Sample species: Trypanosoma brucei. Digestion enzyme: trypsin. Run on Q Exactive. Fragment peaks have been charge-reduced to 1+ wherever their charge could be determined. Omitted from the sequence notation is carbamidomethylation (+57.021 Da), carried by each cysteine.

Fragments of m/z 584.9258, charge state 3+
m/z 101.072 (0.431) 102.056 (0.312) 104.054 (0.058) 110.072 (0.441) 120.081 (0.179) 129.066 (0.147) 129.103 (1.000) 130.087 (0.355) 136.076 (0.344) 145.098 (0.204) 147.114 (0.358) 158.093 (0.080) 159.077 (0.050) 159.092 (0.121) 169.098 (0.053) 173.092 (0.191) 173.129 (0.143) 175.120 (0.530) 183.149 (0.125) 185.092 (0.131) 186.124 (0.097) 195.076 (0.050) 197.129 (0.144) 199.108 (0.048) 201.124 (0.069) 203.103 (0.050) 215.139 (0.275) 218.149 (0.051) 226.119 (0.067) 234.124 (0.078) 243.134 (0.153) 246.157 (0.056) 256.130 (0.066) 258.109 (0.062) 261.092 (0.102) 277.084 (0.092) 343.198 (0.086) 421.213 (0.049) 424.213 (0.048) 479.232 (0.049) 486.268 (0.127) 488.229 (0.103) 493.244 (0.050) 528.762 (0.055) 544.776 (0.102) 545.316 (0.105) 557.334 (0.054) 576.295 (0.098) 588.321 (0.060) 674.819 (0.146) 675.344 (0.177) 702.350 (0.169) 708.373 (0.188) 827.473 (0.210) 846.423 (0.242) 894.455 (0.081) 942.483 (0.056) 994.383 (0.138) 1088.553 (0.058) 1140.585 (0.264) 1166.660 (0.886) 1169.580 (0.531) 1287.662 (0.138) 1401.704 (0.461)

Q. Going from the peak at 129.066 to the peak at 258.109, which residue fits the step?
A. The observed gap, 129.043, agrees with the residue mass of glutamate (E), 129.043.

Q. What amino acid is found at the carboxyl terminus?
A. R (arginine).

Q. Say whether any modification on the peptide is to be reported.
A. Yes, the following: oxidation on M4.

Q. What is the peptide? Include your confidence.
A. GAEM[+15.9949]MELEGNSGNNKR
Conf.: high, 95%
Other contenders: none

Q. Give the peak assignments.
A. y1 = 175.120; y5 = 588.321; y6 = 675.344; y8 = 846.423; y9²⁺ = 488.229; y10 = 1088.553; y10²⁺ = 544.776; y12²⁺ = 674.819; b2 = 129.066; b3 = 258.109; y1-NH3 = 158.093; y9-H2O²⁺ = 479.232; a2 = 101.072; immonium E = 102.056; immonium M = 104.054

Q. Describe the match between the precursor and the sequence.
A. We calculate m/z 584.9262, so the error is -0.6 ppm.

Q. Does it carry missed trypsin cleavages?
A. It contains 1, located after K15.

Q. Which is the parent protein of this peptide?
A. JAB1/MPN/MOV34 metalloenzyme domain-containing protein (Tb03.30P12.280, Q57ZE3), residues 179 to 194.

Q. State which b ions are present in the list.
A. b2 and b3.